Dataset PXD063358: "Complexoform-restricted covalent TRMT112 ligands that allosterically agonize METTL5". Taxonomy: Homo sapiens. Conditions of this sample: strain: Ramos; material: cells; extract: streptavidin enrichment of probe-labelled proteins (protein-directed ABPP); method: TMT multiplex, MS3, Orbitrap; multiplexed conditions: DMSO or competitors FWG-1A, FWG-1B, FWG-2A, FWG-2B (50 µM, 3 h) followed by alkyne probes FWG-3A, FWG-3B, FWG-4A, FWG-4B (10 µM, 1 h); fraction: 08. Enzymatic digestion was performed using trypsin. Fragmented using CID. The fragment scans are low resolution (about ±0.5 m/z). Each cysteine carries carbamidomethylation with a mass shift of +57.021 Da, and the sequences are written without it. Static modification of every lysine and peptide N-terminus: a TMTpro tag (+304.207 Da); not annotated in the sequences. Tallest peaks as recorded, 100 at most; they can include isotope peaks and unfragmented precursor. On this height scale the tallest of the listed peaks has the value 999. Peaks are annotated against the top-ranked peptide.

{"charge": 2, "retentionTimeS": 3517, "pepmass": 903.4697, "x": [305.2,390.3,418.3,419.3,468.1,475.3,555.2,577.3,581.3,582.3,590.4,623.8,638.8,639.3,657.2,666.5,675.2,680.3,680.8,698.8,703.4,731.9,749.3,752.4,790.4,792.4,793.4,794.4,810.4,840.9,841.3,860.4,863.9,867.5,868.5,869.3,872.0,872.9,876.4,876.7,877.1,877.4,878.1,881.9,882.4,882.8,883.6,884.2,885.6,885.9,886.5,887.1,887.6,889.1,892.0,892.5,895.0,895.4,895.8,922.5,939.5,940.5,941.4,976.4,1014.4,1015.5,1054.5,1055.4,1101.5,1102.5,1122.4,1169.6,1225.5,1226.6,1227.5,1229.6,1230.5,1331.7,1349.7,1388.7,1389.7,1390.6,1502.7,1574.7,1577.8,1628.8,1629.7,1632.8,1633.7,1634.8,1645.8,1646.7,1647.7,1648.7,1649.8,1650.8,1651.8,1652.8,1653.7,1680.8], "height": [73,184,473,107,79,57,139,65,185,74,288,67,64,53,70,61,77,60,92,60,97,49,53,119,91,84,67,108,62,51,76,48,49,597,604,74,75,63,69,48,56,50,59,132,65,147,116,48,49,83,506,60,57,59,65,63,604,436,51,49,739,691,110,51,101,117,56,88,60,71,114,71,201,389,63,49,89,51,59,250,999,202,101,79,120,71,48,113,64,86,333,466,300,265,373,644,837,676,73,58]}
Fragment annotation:
* 577.3 = y5
* 792.4 = y7 +SQ
* 939.5 = y8 +F
* 1054.5 = y9 +D
* 1225.5 = y11 +GN
* 1388.7 = y12 +Y
* 418.3 = b1 +L
* 581.3 = b2 +Y
* 752.4 = b4 +GN
* 867.5 = b5 +D
* 1014.4 = b6 +F
* 1101.5 = b7 +S
* 1229.6 = b8 +Q
* 922.5 = y8-NH3
* 390.3 = a1
* 895.4 = precursor-NH3(2+)
* 419.3 = b1 iso1
* 582.3 = b2 iso1
Assignment: LYGNDFSQTTISR
Conf.: 99%
Other candidates: none
PTMs: only the fixed ones
Monoisotopic mass: 1804.9280 Da
Precursor error: -1.8 ppm
Explained intensity: 23%
Bond coverage: 7 of 12
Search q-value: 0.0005
Measured neutral mass: 1804.925 Da